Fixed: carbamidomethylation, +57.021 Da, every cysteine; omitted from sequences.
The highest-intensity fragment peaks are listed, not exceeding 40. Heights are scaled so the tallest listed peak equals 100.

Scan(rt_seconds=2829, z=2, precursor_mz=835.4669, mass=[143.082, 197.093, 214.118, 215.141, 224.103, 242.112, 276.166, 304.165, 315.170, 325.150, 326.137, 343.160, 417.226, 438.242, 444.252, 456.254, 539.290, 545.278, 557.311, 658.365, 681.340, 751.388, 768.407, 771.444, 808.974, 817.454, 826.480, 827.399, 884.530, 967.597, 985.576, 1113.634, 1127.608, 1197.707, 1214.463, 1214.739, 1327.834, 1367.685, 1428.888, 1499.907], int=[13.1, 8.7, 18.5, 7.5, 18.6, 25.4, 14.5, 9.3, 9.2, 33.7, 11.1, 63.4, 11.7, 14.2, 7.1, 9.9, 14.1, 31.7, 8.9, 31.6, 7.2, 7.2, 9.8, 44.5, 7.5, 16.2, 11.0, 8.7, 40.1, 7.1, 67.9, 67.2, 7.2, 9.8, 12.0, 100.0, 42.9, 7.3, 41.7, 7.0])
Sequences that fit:
1. [+42.0106]-QATLTQTLLIQNGAR - 0.99
Modifications: acetylation on the N-terminus
Calculated mass: 1668.9159 Da
Precursor mass error: +2.0 ppm
Matched intensity: 54%
Backbone bonds with an ion: 8 of 14
Species: Homo sapiens
Order taken from the database: Q1-A2, L4-T5, Q11-R15
Identified fragments:
| m/z | ion |
|---|---|
| 545.28 | y5 |
| 658.37 | y6 |
| 771.44 | y7 |
| 884.53 | y8 |
| 985.58 | y9 |
| 1113.63 | y10 |
| 242.11 | b2 |
| 343.16 | b3 |
| 224.10 | b2-H2O |
| 325.15 | b3-H2O |
| 326.14 | b3-NH3 |
| 143.08 | a1 |
| 214.12 | a2 |
| 315.17 | a3 |

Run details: Sample source (organism): Homo sapiens. Digestion protease: trypsin. The spectra were recorded with HCD fragmentation.